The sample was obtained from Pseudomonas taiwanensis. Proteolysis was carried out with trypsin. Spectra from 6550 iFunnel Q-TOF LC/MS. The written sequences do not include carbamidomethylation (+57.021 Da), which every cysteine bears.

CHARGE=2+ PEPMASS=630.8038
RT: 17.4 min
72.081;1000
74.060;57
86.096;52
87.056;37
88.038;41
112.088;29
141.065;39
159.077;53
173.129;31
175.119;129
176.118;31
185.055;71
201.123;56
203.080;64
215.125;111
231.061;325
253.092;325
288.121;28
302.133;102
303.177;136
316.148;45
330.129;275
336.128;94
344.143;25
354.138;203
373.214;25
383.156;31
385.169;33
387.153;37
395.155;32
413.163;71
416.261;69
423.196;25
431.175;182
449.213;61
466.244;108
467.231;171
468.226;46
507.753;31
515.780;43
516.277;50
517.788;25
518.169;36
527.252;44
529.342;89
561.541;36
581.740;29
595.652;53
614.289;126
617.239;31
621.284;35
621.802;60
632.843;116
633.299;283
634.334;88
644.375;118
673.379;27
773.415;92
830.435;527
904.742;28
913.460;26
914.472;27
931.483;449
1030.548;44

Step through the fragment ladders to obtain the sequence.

Neutral mass 1259.593 Da (precursor m/z 630.8038, 2+).

Starting from water plus a proton (19.018), the y series reads from the C-terminus:
y1 175.119: +156.101 = R
y2 303.177: +128.058 = Q
y3 416.261: +113.084 = L/I
y4 529.342: +113.081 = L/I
y5 644.375: +115.033 = D
y6 773.415: +129.040 = E
y7 830.435: +57.020 = G
y8 931.483: +101.048 = T
y9 1030.548: +99.065 = V
From the final y ion to the full peptide (MH+): 230.05 = maybe D + D

Reading from the N-terminal end, the b series starts at a proton (1.007):
b2 231.061: +230.054 = maybe D + D
b3 330.129: +99.068 = V
b4 431.175: +101.046 = T
b 617.239: +186.064 = tentatively W, or A + D, or E + G, order unknown

Result: [230.054 Da]VTGEDLLQR, incomplete where a mass is shown. Leu and Ile weigh the same, so both are written L.

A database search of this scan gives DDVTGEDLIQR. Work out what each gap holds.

- DD: calculated 230.054, observed 230.054
Its calculated mass is 1259.599 Da, and the precursor gives 1259.593.

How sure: 0.99
Matched peaks: 72.08 is immonium V, 74.06 is immonium T, 86.10 is immonium L/I, 88.04 is a1, 112.09 is immonium R-NH3, 141.07 is int TG-H2O, 159.08 is int TG, 173.13 is int VT-CO, 175.12 is y1, 201.12 is int VT, 231.06 is b2, 288.12 is int TGE, 302.13 is a3, 303.18 is y2, 316.15 is int DVT, 330.13 is b3, 413.16 is b4-H2O, 416.26 is y3, 431.18 is b4, 466.24 is y8(2+), 515.78 is y9(2+), 516.28 is y9(2+) 13C, 529.34 is y4, 617.24 is b6, 621.80 is parent-H2O(2+), 644.38 is y5, 773.42 is y6, 830.44 is y7, 931.48 is y8, 1030.55 is y9